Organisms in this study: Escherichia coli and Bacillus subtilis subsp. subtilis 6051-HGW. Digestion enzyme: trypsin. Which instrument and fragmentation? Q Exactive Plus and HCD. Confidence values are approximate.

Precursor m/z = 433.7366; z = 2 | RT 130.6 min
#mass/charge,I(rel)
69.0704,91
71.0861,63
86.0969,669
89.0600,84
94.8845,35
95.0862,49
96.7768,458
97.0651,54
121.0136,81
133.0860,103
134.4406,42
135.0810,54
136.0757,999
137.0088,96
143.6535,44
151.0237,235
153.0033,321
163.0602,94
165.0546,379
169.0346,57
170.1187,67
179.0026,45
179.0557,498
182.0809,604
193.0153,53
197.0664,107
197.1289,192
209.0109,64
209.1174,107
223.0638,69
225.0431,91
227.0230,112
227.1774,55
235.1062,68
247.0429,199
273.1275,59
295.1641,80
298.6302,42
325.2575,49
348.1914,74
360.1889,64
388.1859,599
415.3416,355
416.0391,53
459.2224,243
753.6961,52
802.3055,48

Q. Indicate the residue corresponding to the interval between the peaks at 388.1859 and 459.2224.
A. Difference 71.0365, in line with alanine (A) (residue mass 71.0371).

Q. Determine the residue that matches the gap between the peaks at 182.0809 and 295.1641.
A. Gap 113.0832: leucine or isoleucine (L/I), residue mass 113.0841.

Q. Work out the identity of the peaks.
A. 136.0757 Y immonium, 86.0969 L/I immonium, 182.0809 y1, 388.1859 b3, 459.2224 b4, 197.1289 a2, 295.1641 y2, 348.1914 int(LYA), 235.1062 int(YA), 360.1889 a3, 227.1774 int(LL)

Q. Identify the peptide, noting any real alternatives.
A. (-17.03)-QLYALLY, 99%

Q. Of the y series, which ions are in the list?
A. y1 and y2.

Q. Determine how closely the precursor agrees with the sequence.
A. Referenced to the computed m/z of 433.7366, the error is +0.1 ppm.